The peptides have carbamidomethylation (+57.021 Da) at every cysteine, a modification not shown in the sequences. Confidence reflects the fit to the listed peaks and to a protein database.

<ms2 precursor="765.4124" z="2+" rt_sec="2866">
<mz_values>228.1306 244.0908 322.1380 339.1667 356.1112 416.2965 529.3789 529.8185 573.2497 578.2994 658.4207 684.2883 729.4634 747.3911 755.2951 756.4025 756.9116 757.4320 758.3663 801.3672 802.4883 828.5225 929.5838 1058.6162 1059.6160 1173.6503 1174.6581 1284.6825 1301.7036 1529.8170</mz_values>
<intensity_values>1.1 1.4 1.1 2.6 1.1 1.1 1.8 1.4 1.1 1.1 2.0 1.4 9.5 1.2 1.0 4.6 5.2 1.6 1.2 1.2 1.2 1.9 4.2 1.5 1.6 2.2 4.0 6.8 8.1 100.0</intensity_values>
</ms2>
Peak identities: 1529.8170 [precursor]; 729.4634 [y6]; 1301.7036 [y11]; 1284.6825 [y11-NH3]; 756.9116 [precursor-NH3(2+)]; 756.4025 [precursor-H2O(2+)]; 929.5838 [y8]; 339.1667 [b3-H2O]; 1173.6503 [y10]; 658.4207 [y5]; 828.5225 [y7]; 529.3789 [y4]; 1059.6160 [y9 M+1]; 1058.6162 [y9]; 684.2883 [b6-H2O]; 529.8185 [y9(2+)]; 801.3672 [b7]; 416.2965 [y3]
Peptide: EVQDETVAEIIRK (0.99)
Modifications: none; Monoisotopic mass: 1528.8097 Da; Bonds covered: 9 of 12; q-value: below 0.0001; Species: Flavobacterium johnsoniae; Precursor neutral mass: 1528.810 Da; Stretches of unproven order: E1-V2, I11-K13

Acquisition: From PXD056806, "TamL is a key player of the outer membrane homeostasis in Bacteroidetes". The sample was obtained from Flavobacterium johnsoniae. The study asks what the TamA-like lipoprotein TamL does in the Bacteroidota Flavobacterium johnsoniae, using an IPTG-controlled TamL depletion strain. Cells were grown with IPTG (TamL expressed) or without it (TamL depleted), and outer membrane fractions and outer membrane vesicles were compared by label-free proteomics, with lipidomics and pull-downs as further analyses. Experimental condition: medium: CYE medium. enzyme=trypsin. Spectrometer: timsTOF Pro.